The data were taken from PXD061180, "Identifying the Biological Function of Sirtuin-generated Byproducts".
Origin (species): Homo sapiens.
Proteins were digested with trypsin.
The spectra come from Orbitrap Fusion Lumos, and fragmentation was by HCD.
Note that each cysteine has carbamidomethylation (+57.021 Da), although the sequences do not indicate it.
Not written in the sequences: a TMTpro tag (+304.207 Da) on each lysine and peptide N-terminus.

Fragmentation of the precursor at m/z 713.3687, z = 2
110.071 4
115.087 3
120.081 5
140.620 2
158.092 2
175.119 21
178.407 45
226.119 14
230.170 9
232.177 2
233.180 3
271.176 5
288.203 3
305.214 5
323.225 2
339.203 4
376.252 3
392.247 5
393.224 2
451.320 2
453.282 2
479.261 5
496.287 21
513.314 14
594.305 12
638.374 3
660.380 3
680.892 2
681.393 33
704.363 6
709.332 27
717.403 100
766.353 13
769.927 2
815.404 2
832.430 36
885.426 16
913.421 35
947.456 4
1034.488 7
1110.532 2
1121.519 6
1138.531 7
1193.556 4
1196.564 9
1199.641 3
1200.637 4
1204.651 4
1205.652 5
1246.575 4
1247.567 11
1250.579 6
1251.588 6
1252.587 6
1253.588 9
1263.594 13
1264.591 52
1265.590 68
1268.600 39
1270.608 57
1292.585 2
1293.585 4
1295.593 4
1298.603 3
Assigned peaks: 120.08 (imm F) | 158.09 (y1-NH3) | 175.12 (y1) | 226.12 (int PQ) | 271.18 (y2-NH3) | 288.20 (y2) | 305.21 (cleaved tag) | 339.20 (int PQI) | 392.25 (b1) | 496.29 (y4-NH3) | 513.31 (y4) | 594.31 (b3) | 660.38 (y5) | 704.36 (parent-H2O^2+) | 709.33 (b4) | 717.40 (y6) | 766.35 (b5) | 815.40 (y7-NH3) | 832.43 (y7) | 885.43 (a6) | 913.42 (b6) | 947.46 (y8) | 1034.49 (y9) | 1110.53 (a8) | 1138.53 (b8)
Ranked matches:
  SSDDGFPQIR [0.99]
Mods: only the fixed ones; Formula: C55[13C]7H97N15[15N]2O21; Protein: Sialate O-acetylesterase (SIAE, Q9HAT2); Residues: 331-340; Protein's organism: Homo sapiens; Precursor neutral mass: 1424.723 Da